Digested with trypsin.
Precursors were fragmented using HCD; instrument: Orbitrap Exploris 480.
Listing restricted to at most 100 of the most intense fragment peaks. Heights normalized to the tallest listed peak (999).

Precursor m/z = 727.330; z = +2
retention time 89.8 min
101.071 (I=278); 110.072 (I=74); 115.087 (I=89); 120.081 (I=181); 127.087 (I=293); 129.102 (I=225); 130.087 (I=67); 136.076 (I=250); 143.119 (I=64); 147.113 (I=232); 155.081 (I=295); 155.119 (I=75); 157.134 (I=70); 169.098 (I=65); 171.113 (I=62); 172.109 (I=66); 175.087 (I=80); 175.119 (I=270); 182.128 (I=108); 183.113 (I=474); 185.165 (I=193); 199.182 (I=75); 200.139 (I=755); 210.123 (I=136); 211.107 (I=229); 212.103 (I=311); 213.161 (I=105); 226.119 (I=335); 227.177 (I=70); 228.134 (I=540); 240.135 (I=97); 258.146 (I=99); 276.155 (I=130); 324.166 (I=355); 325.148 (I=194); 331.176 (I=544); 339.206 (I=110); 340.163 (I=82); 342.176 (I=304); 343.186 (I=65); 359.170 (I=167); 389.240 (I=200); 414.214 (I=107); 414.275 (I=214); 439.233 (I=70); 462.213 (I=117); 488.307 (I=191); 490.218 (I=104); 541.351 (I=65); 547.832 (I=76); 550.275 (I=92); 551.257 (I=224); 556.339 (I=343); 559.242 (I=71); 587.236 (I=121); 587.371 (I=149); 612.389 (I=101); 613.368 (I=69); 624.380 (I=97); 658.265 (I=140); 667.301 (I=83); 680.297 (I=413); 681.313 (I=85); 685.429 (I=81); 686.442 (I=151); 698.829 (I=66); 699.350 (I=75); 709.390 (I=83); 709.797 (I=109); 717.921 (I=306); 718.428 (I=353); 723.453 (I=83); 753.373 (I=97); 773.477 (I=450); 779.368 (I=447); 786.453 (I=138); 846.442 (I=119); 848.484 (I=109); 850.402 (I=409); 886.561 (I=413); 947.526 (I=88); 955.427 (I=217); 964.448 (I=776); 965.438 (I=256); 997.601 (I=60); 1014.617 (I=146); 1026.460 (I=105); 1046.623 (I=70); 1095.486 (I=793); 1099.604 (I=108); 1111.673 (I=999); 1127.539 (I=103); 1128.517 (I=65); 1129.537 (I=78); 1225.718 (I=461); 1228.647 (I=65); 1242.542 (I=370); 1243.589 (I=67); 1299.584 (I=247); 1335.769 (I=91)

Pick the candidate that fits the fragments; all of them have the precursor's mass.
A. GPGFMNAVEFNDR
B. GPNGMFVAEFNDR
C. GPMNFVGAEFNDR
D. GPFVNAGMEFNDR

Option A, GPGFMNAVEFNDR. b and y ion matches: 13 for A, 8 for B, 6 for C and 6 for D.

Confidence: 0.99
Assignments: 120.081 -> imm. F | 127.087 -> a2 | 155.081 -> b2 | 175.119 -> y1 | 212.103 -> b3 | 331.176 -> a4 | 359.170 -> b4 | 462.213 -> a5 | 490.218 -> b5 | 551.257 -> y4 | 587.236 -> b6-NH3 | 658.265 -> b7-NH3 | 680.297 -> y5 | 779.368 -> y6 | 850.402 -> y7 | 964.448 -> y8 | 1095.486 -> y9 | 1242.542 -> y10 | 1299.584 -> y11
Probable co-eluting peptide: QVNPQLSVVVLEK/2 at m/z 726.93, with 147.113 -> y1 | 228.134 -> b2 | 276.155 -> y2 | 342.176 -> b3 | 389.240 -> y3 | 439.233 -> b4 | 488.307 -> y4 | 686.442 -> y6 | 773.477 -> y7 | 886.561 -> y8 | 1014.617 -> y9 | 1111.673 -> y10 | 1225.718 -> y11